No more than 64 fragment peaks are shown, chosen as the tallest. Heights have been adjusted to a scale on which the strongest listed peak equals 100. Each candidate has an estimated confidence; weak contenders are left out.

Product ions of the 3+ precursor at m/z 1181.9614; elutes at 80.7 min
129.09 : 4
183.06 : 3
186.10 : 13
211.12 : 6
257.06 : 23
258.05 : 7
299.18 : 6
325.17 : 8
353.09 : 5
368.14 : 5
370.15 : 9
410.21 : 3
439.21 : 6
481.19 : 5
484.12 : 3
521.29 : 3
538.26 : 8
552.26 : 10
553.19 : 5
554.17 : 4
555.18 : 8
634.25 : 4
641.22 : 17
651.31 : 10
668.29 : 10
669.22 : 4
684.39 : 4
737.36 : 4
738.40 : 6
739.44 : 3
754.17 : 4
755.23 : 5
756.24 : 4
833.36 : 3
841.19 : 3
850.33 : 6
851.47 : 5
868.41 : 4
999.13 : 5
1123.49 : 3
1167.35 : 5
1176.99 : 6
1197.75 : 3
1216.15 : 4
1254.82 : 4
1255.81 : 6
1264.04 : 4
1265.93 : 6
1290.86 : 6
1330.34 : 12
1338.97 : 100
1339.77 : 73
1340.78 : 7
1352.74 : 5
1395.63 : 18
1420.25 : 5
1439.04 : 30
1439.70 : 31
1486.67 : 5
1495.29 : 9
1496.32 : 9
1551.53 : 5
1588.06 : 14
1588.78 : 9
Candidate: ANAIGQISLPAGSQAEINQGLWNSGPREPEIVVK (confidence 0.90)
Chemical formula: C155H251N45O50
Calculated monoisotopic mass: 3542.8481 Da
Error: +4.0 ppm
Explained intensity: 49%
Bond coverage: 10 of 33
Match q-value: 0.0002
Protein match: G protein-regulated inducer of neurite outgrowth 3 (Gprin3, Q8BWS5)
Location: 454-487
Organism: Mus musculus
Precursor neutral mass: 3542.862 Da
Peak annotations:
1338.97: y(25) 2+
1439.04: y(27) 2+
257.06: b(3)
1395.63: y(26) 2+
1588.06: y(30) 2+
186.10: b(2)
1330.34: y(25)-NH3 2+
668.29: b(7)
651.31: b(7)-NH3
370.15: b(4)
1495.29: y(28) 2+
538.26: b(6)-NH3 or b(12)-H2O 2+
555.18: b(6)
738.40: b(8)-NH3
850.33: b(9)-H2O
353.09: b(4)-NH3
737.36: b(8)-H2O
684.39: y(6)
669.22: b(7) isotope
1254.82: y(23) 2+
1123.49: y(10)
739.44: b(8)-NH3 isotope
410.21: b(5)-NH3

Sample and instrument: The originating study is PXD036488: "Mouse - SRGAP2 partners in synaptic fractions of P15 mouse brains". Origin (species): Mus musculus. Sample details: strain: Swiss; material: brain synaptic membrane fraction; time: postnatal day 15; extract: co-immunoprecipitation, on-bead tryptic digest. The digesting enzyme was trypsin. For these measurements the instrument was Orbitrap Fusion and fragmentation was done by HCD. Fragment m/z values are accurate only to about 0.5.